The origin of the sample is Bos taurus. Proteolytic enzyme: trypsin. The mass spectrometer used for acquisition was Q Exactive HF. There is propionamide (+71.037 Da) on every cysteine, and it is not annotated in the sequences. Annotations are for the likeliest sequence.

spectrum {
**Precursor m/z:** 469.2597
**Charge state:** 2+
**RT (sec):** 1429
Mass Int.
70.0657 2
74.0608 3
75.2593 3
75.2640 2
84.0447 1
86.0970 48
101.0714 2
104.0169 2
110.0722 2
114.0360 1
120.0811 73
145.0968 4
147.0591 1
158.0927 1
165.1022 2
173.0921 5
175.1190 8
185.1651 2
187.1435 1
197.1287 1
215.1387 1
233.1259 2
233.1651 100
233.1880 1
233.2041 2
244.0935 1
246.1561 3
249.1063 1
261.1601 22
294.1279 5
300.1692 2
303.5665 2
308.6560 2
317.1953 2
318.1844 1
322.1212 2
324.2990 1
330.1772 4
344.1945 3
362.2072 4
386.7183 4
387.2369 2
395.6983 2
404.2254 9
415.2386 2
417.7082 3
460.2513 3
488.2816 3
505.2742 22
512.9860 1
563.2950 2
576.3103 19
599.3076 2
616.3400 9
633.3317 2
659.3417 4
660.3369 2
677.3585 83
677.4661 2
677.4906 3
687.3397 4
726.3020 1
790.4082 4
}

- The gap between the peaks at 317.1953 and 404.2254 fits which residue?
  The match is serine (S): gap 87.0301, residue mass 87.0320.

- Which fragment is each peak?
  74.06 [T immonium]; 86.10 [L/I immonium]; 120.08 [F immonium]; 145.10 [internal TA-CO]; 158.09 [y1-NH3]; 173.09 [internal TA]; 175.12 [y1]; 187.14 [internal IT-CO]; 197.13 [internal IT-H2O]; 215.14 [internal IT]; 233.17 [a2]; 246.16 [y2]; 261.16 [b2]; 300.17 [y3-NH3]; 317.20 [y3]; 330.18 [y7-H2O²⁺]; 344.19 [b3-H2O]; 362.21 [b3]; 386.72 [y8-H2O²⁺]; 404.23 [y4]; 415.24 [b4-H2O]; 460.25 [precursor-H2O²⁺]; 505.27 [y5]; 576.31 [y6]; 659.34 [y7-H2O]; 660.34 [y7-NH3]; 677.36 [y7]

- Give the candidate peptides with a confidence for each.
  FITATSAAR
Assignment confidence: confident

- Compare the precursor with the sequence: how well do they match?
  The m/z should be 469.2587 in theory, so the error is +2.1 ppm.

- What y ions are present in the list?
  y1, y2, y3, y4, y5, y6 and y7.

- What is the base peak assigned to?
  The identity of the m/z 233.1651 peak is a2: the first 2 residues (FI), charge 1+, minus CO.